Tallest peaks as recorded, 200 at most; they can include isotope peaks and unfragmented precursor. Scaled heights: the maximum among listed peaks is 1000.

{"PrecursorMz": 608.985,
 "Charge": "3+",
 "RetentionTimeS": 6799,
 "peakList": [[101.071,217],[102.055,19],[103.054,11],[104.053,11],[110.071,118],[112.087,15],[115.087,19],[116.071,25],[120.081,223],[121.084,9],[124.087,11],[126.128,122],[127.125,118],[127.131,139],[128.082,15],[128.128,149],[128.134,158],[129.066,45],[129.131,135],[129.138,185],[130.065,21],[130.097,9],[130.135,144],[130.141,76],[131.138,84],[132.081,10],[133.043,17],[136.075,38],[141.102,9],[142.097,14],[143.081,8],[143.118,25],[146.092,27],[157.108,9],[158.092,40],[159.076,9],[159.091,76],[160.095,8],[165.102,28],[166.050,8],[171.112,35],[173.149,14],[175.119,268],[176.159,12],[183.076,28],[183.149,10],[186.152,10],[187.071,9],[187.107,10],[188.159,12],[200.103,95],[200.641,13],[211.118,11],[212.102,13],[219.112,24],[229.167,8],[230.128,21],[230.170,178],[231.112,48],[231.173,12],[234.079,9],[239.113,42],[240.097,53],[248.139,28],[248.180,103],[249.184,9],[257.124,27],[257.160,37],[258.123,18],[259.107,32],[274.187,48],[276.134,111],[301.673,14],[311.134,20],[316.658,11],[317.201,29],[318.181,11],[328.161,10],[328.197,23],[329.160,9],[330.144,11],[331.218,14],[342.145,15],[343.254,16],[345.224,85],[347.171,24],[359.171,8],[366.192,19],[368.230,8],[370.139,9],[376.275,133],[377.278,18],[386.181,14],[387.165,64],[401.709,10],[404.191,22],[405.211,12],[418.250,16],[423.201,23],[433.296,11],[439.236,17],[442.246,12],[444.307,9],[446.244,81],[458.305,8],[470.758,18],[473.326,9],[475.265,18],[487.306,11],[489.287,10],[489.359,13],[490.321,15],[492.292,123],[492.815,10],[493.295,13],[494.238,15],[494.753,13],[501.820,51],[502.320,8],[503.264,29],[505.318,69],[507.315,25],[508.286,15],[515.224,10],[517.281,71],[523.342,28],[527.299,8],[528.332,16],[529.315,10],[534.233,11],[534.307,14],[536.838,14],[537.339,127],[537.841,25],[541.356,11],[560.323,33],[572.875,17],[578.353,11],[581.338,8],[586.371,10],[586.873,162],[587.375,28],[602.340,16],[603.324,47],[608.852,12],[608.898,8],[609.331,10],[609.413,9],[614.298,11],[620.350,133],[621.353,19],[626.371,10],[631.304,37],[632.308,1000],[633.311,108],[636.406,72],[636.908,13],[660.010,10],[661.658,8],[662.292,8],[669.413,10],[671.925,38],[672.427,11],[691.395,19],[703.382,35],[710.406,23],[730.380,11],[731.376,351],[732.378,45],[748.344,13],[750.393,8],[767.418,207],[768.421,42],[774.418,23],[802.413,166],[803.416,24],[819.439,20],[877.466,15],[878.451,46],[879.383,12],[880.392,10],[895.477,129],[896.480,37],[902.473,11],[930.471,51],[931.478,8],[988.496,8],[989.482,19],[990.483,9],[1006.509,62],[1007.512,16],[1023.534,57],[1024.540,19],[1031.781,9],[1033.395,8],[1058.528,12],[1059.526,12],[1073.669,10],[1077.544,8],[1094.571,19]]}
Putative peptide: [TMT6plex]-SEADVAQQFQFAVR
How sure: almost certain, 99%
Modified residues: a TMT 6/10/11-plex tag on the N-terminus
Explained intensity: 69%
Bond coverage: 13 of 13
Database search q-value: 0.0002
Protein: Gamma-tubulin complex component 3 (Tubgcp3, P58854)
Precursor neutral mass: 1823.933 Da
Residues the ladder does not order: none
Assigned peaks:
- 175.119: y1+ +R
- 274.187: y2+ +V
- 345.224: y3+ +A
- 492.292: y4+ +F
- 620.350: y5+ +Q
- 767.418: y6+ +F
- 895.477: y7+ +Q
- 1023.534: y8+ +Q
- 1094.571: y9+ +A
- 317.201: b1+ +[TMT6plex]-S
- 446.244: b2+ +E
- 517.281: b3+ +A
- 632.308: b4+ +D
- 731.376: b5+ +V
- 802.413: b6+ +A
- 930.471: b7+ +Q
- 1058.528: b8+ +Q
- 157.108: y1-H2O+
- 158.092: y1-NH3+
- 257.160: y2-NH3+
- 328.197: y3-NH3+
- 475.265: y4-NH3+
- 603.324: y5-NH3+
- 750.393: y6-NH3+
- 878.451: y7-NH3+
- 1006.509: y8-NH3+
- 1077.544: y9-NH3+
- 614.298: b4-H2O+
- 418.250: a2+
- 489.287: a3+
- 703.382: a5+
- 774.418: a6+
- 902.473: a7+
- 143.118: internal VA-CO
- 159.076: internal AD-CO
- 171.112: internal VA
- 187.071: internal AD
- 200.103: internal AQ
- 219.112: internal FA
- 248.139: internal QF-CO
- 257.124: internal QQ
- 276.134: internal QF
- 318.181: internal FAV
- 328.161: internal AQQ
- 347.171: internal QFA
- 404.191: internal QQF
- 423.201: internal FQF
- 494.238: internal FQFA
- 101.071: imm Q
- 102.055: imm E
- 112.087: imm R-NH3
- 120.081: imm F
- 230.170: tag ion
- 126.128: reporter ion
- 127.125: reporter ion
- 127.131: reporter ion
- 128.128: reporter ion
- 128.134: reporter ion
- 129.131: reporter ion
- 129.138: reporter ion
- 130.135: reporter ion
- 130.141: reporter ion
- 131.138: reporter ion
- 121.084: imm F M+1
- 231.173: tag ion M+1
- 493.295: y4+ M+1
- 621.353: y5+ M+1
- 633.311: b4+ M+1
- 732.378: b5+ M+1
- 768.421: y6+ M+1
- 803.416: b6+ M+1
- 896.480: y7+ M+1
- 931.478: b7+ M+1
- 1007.512: y8-NH3+ M+1
- 1024.540: y8+ M+1
- 1059.526: b8+ M+1

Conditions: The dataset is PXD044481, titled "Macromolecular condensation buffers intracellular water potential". The sample analysed here came from Mus musculus. Sample details: material: primary lung fibroblasts; tmt channels: control, hypoosmotic, hyperosmotic, low temperature, high temperature (duplicates) mixed in one run. The peptides result from digestion with trypsin. The instrument was Q Exactive, and the fragmentation method was HCD.